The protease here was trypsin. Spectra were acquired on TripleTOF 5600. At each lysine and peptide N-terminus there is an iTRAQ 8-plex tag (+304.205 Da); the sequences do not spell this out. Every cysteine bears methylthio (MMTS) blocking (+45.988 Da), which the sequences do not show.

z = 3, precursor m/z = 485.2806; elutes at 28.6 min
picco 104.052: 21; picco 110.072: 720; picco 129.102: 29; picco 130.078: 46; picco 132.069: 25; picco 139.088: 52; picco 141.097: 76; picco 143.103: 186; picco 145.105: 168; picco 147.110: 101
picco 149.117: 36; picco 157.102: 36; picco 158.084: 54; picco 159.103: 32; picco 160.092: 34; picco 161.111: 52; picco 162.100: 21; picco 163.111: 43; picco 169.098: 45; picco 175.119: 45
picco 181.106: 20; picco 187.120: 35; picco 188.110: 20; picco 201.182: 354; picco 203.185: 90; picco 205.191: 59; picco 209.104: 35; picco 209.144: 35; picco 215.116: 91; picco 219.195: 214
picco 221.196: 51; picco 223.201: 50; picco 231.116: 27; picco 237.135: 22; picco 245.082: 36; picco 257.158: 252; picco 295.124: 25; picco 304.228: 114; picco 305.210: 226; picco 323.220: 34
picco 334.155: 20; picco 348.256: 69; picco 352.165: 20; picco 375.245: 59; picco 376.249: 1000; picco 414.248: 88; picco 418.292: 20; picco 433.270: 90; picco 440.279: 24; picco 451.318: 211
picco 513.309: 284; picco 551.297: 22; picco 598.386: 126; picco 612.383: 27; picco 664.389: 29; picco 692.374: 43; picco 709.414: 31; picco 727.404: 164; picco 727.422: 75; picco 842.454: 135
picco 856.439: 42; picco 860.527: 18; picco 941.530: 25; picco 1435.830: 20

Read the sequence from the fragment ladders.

For precursor m/z 485.2806 and charge 3+: neutral mass 1452.820 Da.

We read the y series from the C-terminus, starting from water plus a proton (19.018):
y1 451.318: +432.300 = K(+304.21)
y2 598.386: +147.068 = F
y3 727.422: +129.036 = E
y4 842.454: +115.032 = D
y5 941.530: +99.076 = V
What remains between the final y ion and the whole peptide (MH+)? 512.30 = a gap, perhaps A + H, after taking off the terminal +304.21

b series, read from the N-terminus, starting from a proton (1.007):
b1 376.249: +375.242 = A with the terminal +304.21
b2 513.309: +137.060 = H
b3 612.383: +99.074 = V
b4 727.404: +115.021 = D
b5 856.439: +129.035 = E
Mass difference, last b ion to MH+ minus H2O: 579.38 = a gap, perhaps F + K(+304.21)

The matching peptide is AHVDEFK; 1452.819 Da is its calculated mass.

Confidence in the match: 0.99
Peak assignments:
mz,ion
451.318,y1
598.386,y2
727.422,y3
842.454,y4
941.530,y5
376.249,b1
513.309,b2
257.158,b2^2
612.383,b3
727.404,b4
856.439,b5
709.414,y3-H2O
348.256,a1
237.135,HV internal
110.072,imm(H)
305.210,tag ion